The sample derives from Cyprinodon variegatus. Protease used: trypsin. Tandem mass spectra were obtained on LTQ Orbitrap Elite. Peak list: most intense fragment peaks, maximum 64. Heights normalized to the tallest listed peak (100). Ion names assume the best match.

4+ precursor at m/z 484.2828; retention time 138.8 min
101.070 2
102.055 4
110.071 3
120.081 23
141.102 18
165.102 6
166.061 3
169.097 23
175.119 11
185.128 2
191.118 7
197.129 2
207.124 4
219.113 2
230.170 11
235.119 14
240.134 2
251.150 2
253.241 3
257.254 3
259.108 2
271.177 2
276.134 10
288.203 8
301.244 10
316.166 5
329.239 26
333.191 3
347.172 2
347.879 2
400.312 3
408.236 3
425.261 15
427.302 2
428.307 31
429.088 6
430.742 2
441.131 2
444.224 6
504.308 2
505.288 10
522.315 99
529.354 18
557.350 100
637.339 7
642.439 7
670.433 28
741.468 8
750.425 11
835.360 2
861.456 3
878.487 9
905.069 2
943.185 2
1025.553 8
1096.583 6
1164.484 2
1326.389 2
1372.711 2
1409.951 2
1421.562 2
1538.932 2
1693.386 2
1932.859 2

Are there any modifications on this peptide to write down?
Yep: a TMT 6/10/11-plex tag on the N-terminus.

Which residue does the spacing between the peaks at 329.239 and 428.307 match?
Peak-to-peak difference 99.068; matches valine (V), residue mass 99.068.

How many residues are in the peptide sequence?
The peptide has 15 residues.

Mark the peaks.
175.119 -> y1, 288.203 -> y2, 425.261 -> y3, 522.315 -> y4, 637.339 -> y5, 750.425 -> y6, 878.487 -> y7, 1025.553 -> y8, 1096.583 -> y9, 329.239 -> b1, 428.307 -> b2, 557.350 -> b3, 670.433 -> b4, 741.468 -> b5, 271.177 -> y2-NH3, 408.236 -> y3-NH3, 504.308 -> y4-H2O, 505.288 -> y4-NH3, 861.456 -> y7-NH3, 430.742 -> y7-H2O++, 301.244 -> a1, 400.312 -> a2, 529.354 -> a3, 642.439 -> a4, 141.102 -> internal AP-CO, 169.097 -> internal AP, 185.128 -> internal IA, 191.118 -> internal AF-CO, 207.124 -> internal PH-CO, 219.113 -> internal AF, 235.119 -> internal PH, 240.134 -> internal APA, 251.150 -> internal HL, 276.134 -> internal FQ, 316.166 -> internal PAF, 347.172 -> internal AFQ, 444.224 -> internal PAFQ, 101.070 -> immonium Q, 102.055 -> immonium E, 110.071 -> immonium H, 120.081 -> immonium F, 230.170 -> cleaved tag

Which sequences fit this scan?
[TMT6plex]-VVEIAPAFQLDPHLR (high)

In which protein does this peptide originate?
Pyruvate carboxylase (A0A3Q2FYH2), residues 275 to 289; it is shared, with other genes numbering 1.

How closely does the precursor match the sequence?
By calculation the m/z is 484.2820, which means an error of +1.7 ppm.

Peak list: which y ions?
y1, y2, y3, y4, y5, y6, y7, y8 and y9.